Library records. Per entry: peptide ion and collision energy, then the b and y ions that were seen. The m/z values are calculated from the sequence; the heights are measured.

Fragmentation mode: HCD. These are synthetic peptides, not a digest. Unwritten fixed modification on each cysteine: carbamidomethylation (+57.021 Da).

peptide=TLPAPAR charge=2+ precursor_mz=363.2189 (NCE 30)
624.3828 / 0.1 <y6+>
511.2987 / 100.0 <y5+>
414.2459 / 18.9 <y4+>
343.2088 / 56.5 <y3+>
256.1530 / 26.7 <y5++>
246.1561 / 1.1 <y2+>
215.1390 / 8.5 <b2+>
207.6266 / 0.2 <y4++>
175.1190 / 12.6 <y1+>

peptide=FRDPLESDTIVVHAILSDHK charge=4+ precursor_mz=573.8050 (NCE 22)
1061.4899 / 5.4 <b9+>
920.4948 / 5.0 <y8+>
832.4361 / 41.8 <y15++>
767.9149 / 100.0 <y14++>
758.3832 / 36.1 <b6+>
724.3988 / 35.0 <y13++>
666.8853 / 53.7 <y12++>
637.3248 / 5.9 <b11++>
629.3406 / 48.5 <b5+>
625.3388 / 3.8 <y17+++>
616.3615 / 37.2 <y11++>
599.3148 / 6.7 <y5+>
587.7906 / 5.1 <b10++>
565.3018 / 25.7 <b15+++>
559.8195 / 57.9 <y10++>
555.2932 / 55.9 <y15+++>
531.2485 / 17.7 <b9++>
516.2565 / 21.0 <b4+>
512.2790 / 31.7 <y14+++>
510.2853 / 14.0 <y9++>
483.2683 / 10.3 <y13+++>
480.7247 / 24.1 <b8++>
460.7511 / 4.8 <y8++>
444.9260 / 7.4 <y12+++>
423.2112 / 19.3 <b7++>
419.2037 / 4.5 <b3+>
379.6952 / 60.9 <b6++>
315.1739 / 13.0 <b5++>
284.1717 / 6.9 <y2+>
147.1128 / 4.1 <y1+>

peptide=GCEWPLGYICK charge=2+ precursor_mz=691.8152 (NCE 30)
1165.5710 / 10.2 <y9+>
1036.5284 / 22.4 <y8+>
850.4492 / 100.0 <y7+>
753.3964 / 4.4 <y6+>
640.3123 / 14.6 <y5+>
583.2908 / 3.5 <y4+>
583.2892 / 3.5 <y9++>
533.1813 / 9.5 <b4+>
518.7679 / 3.3 <y8++>
425.7282 / 5.5 <y7++>
420.2275 / 7.8 <y3+>
347.1020 / 36.6 <b3+>
307.1435 / 13.3 <y2+>
218.0594 / 28.7 <b2+>
147.1128 / 12.2 <y1+>

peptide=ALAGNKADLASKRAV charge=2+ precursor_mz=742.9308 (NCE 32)
1300.7332 / 20.8 <y13+>
1229.6960 / 22.6 <y12+>
1172.6746 / 9.8 <y11+>
1140.6372 / 2.6 <b12+>
1058.6317 / 24.5 <y10+>
930.5367 / 100.0 <y9+>
859.4996 / 56.0 <y8+>
854.4730 / 4.8 <b9+>
744.4727 / 57.1 <y7+>
741.3890 / 19.6 <b8+>
707.4122 / 20.1 <y14++>
684.3913 / 7.6 <b14++>
650.8702 / 94.8 <y13++>
648.8727 / 13.5 <b13++>
631.3886 / 28.1 <y6+>
626.3621 / 14.5 <b7+>
615.3517 / 48.9 <y12++>
586.8409 / 11.0 <y11++>
560.3515 / 23.8 <y5+>
555.3250 / 5.3 <b6+>
529.8195 / 17.2 <y10++>
473.3195 / 6.9 <y4+>
427.2299 / 6.9 <b5+>
371.1981 / 9.1 <b8++>
345.2245 / 9.2 <y3+>
313.1870 / 5.6 <b4+>
256.1656 / 11.9 <b3+>
185.1284 / 38.9 <b2+>

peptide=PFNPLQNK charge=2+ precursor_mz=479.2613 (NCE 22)
860.4625 / 33.9 <y7+>
811.4097 / 3.2 <b7+>
713.3940 / 100.0 <y6+>
697.3668 / 7.0 <b6+>
599.3511 / 75.6 <y5+>
569.3082 / 4.2 <b5+>
502.2984 / 3.0 <y4+>
456.2242 / 1.5 <b4+>
430.7349 / 3.0 <y7++>
389.2143 / 4.6 <y3+>
359.1714 / 55.3 <b3+>
357.2007 / 2.7 <y6++>
261.1557 / 7.6 <y2+>
245.1284 / 52.7 <b2+>
147.1128 / 2.7 <y1+>

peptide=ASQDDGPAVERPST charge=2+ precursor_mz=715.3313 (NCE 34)
1358.6183 / 0.6 <y13+>
1271.5862 / 2.8 <y12+>
1143.5277 / 42.7 <y11+>
1126.5123 / 8.4 <b11+>
1028.5007 / 38.2 <y10+>
970.4113 / 0.5 <b10+>
913.4738 / 100.0 <y9+>
856.4523 / 77.9 <y8+>
841.3687 / 1.5 <b9+>
759.3995 / 19.2 <y7+>
742.3002 / 2.1 <b8+>
688.3624 / 48.1 <y6+>
679.8127 / 0.5 <y13++>
671.2631 / 1.4 <b7+>
589.2940 / 86.4 <y5+>
574.2103 / 2.8 <b6+>
572.2675 / 1.9 <y11++>
517.1889 / 5.4 <b5+>
460.2514 / 45.9 <y4+>
457.2405 / 1.2 <y9++>
428.7298 / 17.0 <y8++>
402.1619 / 11.7 <b4+>
304.1503 / 28.3 <y3+>
287.1350 / 5.0 <b3+>
207.0975 / 3.0 <y2+>
159.0764 / 15.8 <b2+>
120.0655 / 1.6 <y1+>

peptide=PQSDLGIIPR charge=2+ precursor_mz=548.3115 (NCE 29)
998.5629 / 20.4 <y9+>
870.5043 / 100.0 <y8+>
824.4512 / 4.5 <b8+>
783.4723 / 14.2 <y7+>
711.3672 / 6.7 <b7+>
668.4454 / 27.3 <y6+>
598.2831 / 4.0 <b6+>
555.3613 / 44.0 <y5+>
541.2617 / 10.1 <b5+>
499.7851 / 9.3 <y9++>
498.3398 / 7.0 <y4+>
428.1776 / 22.3 <b4+>
385.2558 / 24.2 <y3+>
334.7263 / 0.4 <y6++>
313.1506 / 14.4 <b3+>
272.1717 / 31.5 <y2+>
226.1186 / 94.0 <b2+>
175.1190 / 5.5 <y1+>

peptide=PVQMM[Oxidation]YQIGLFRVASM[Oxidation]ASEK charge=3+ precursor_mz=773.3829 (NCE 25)
1111.0443 / 11.1 <y19++>
1061.5101 / 100.0 <y18++>
997.4808 / 63.0 <y17++>
978.4807 / 8.4 <b17++>
931.9606 / 18.8 <y16++>
858.4429 / 47.8 <y15++>
776.9113 / 21.1 <y14++>
740.8756 / 11.9 <b12++>
712.8820 / 13.6 <y13++>
656.3399 / 33.4 <y12++>
603.2629 / 12.2 <b5+>
456.2275 / 6.0 <b4+>
363.1874 / 6.1 <y3+>
325.1870 / 50.1 <b3+>
276.1554 / 8.4 <y2+>
197.1284 / 50.2 <b2+>
147.1128 / 16.0 <y1+>

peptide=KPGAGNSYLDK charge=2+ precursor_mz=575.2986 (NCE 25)
1021.4949 / 60.1 <y10+>
1003.4843 / 29.5 <b10+>
924.4421 / 30.9 <y9+>
888.4574 / 22.0 <b9+>
867.4207 / 3.9 <y8+>
796.3835 / 5.4 <y7+>
775.3734 / 11.2 <b8+>
739.3621 / 1.5 <y6+>
625.3192 / 2.3 <y5+>
612.3100 / 3.6 <b7+>
538.2871 / 1.7 <y4+>
525.2780 / 1.6 <b6+>
511.2511 / 100.0 <y10++>
502.2458 / 3.3 <b10++>
444.7323 / 0.9 <b9++>
411.2350 / 0.7 <b5+>
388.1903 / 0.9 <b8++>
375.2238 / 6.9 <y3+>
354.2136 / 3.5 <b4+>
283.1765 / 1.2 <b3+>
263.1426 / 1.2 <b6++>
262.1397 / 27.1 <y2+>
226.1550 / 22.0 <b2+>
147.1128 / 22.3 <y1+>

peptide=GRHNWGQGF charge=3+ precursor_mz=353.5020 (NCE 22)
708.3325 / 14.0 <b6+>
651.3110 / 6.2 <b5+>
465.2317 / 8.4 <b4+>
447.2099 / 53.1 <b8++>
418.6992 / 36.7 <b7++>
354.6699 / 18.3 <b6++>
326.1591 / 15.0 <b5++>
223.1077 / 16.9 <y2+>
166.0863 / 100.0 <y1+>

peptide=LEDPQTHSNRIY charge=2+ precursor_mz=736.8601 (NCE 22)
1230.5862 / 4.8 <y10+>
1115.5592 / 10.0 <y9+>
1018.5065 / 3.2 <y8+>
890.4479 / 8.9 <y7+>
821.3788 / 7.3 <b7+>
789.4002 / 10.4 <y6+>
684.3199 / 5.5 <b6+>
680.3180 / 6.5 <y11++>
652.3413 / 12.0 <y5+>
646.3231 / 44.0 <b11++>
615.7968 / 67.0 <y10++>
589.7811 / 13.4 <b10++>
583.2722 / 2.9 <b5+>
565.3093 / 3.5 <y4+>
558.2833 / 100.0 <y9++>
358.1609 / 6.5 <b3+>
243.1339 / 2.6 <b2+>

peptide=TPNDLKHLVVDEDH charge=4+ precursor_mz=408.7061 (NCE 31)
963.4531 / 4.6 <y8+>
919.4996 / 2.3 <b8+>
826.3941 / 7.6 <y7+>
806.4155 / 1.5 <b7+>
717.3546 / 11.3 <y12++>
713.3101 / 15.6 <y6+>
669.3566 / 3.1 <b6+>
660.3331 / 5.8 <y11++>
614.2416 / 58.5 <y5+>
602.8196 / 2.6 <y10++>
546.2776 / 3.3 <y9++>
541.2617 / 2.7 <b5+>
515.1732 / 66.3 <y4+>
510.9231 / 22.5 <y13+++>
509.7876 / 7.7 <b9++>
482.2302 / 9.6 <y8++>
478.5722 / 1.0 <y12+++>
460.2534 / 30.9 <b8++>
428.1776 / 19.6 <b4+>
403.7114 / 16.2 <b7++>
402.2155 / 3.6 <y10+++>
400.1463 / 24.0 <y3+>
313.1506 / 1.2 <b3+>
307.6245 / 5.6 <y5++>
307.1714 / 0.7 <b8+++>
271.1037 / 40.8 <y2+>
269.4767 / 1.7 <b7+++>
258.0902 / 1.0 <y4++>
199.1077 / 11.0 <b2+>
156.0768 / 100.0 <y1+>

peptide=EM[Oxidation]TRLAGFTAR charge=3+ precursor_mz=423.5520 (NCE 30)
775.3767 / 1.6 <b7+>
735.4148 / 7.3 <y7+>
622.3307 / 26.8 <y6+>
570.3032 / 8.4 <y10++>
551.2936 / 100.0 <y5+>
496.7854 / 56.7 <y9++>
494.2722 / 21.4 <y4+>
446.2616 / 11.7 <y8++>
347.2037 / 58.2 <y3+>
247.6397 / 5.7 <y4++>
246.1561 / 16.9 <y2+>
175.1190 / 31.2 <y1+>
174.1055 / 2.2 <y3++>